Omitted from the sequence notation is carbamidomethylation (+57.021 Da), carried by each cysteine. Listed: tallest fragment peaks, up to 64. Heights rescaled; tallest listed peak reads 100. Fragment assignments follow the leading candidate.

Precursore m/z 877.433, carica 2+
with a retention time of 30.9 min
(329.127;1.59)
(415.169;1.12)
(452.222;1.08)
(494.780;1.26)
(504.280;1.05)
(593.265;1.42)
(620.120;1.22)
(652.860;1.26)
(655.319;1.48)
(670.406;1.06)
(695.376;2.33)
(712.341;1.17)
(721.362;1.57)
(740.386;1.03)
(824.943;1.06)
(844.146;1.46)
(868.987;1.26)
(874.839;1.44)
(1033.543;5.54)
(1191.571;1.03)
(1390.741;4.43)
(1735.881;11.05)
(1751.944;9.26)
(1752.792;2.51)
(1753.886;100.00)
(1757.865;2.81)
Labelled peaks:
y4 504.280
y13 1390.741
b6 593.265
b7 +K 721.362
Matches: {"EFSSAAKGETLEDTIR": "90%"}
Modified residues: none
Elemental formula: C74H120N20O29
Matched intensity: 5%
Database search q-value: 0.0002
Residues the ladder does not order: E1-S3, S4-A6, G8-E12, D13-R16

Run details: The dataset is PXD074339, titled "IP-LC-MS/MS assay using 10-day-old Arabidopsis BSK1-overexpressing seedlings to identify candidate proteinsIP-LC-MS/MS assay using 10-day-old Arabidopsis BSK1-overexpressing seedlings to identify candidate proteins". The material is from Arabidopsis thaliana. Sample conditions: material: seedlings; time: 10 days; extract: anti-GFP immunoprecipitation. The protein sample was treated with trypsin for digestion. Instrument: timsTOF Pro (fragmentation by CID).